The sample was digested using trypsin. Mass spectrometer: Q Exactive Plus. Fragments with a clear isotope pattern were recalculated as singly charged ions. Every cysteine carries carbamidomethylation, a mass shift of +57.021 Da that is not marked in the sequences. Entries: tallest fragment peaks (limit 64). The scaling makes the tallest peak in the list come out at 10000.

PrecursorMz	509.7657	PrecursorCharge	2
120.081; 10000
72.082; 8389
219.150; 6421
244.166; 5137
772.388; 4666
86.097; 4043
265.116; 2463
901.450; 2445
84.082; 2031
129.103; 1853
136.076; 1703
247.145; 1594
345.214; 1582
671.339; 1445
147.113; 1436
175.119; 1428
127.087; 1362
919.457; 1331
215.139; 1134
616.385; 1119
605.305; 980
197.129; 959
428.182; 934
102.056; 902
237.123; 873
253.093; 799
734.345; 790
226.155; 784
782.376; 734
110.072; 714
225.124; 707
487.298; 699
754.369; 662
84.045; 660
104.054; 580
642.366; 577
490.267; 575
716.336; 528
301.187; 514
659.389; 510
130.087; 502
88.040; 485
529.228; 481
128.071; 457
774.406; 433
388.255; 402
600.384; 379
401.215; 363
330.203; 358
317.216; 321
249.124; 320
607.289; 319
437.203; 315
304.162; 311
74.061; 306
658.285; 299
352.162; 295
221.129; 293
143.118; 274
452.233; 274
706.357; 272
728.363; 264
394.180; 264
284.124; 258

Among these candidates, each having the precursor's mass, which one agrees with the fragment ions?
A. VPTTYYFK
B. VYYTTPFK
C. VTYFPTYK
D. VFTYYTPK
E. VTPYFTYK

The answer is VFTYYTPK, option D.

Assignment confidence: confident
Fragment matches:
| m/z | ion |
|---|---|
| 147.113 | y1 |
| 244.166 | y2 |
| 345.214 | y3 |
| 671.339 | y5 |
| 772.388 | y6 |
| 919.457 | y7 |
| 247.145 | b2 |
| 129.103 | y1-H2O |
| 130.087 | y1-NH3 |
| 226.155 | y2-H2O |
| 490.267 | y4-H2O |
| 901.450 | y7-H2O |
| 219.150 | a2 |
| 221.129 | internal FT-CO |
| 249.124 | internal FT |
| 428.182 | internal TYY |
| 529.228 | internal TYYT |
| 72.082 | imm(V) |
| 74.061 | imm(T) |
| 84.082 | imm(K-NH3) |
| 120.081 | imm(F) |
| 136.076 | imm(Y) |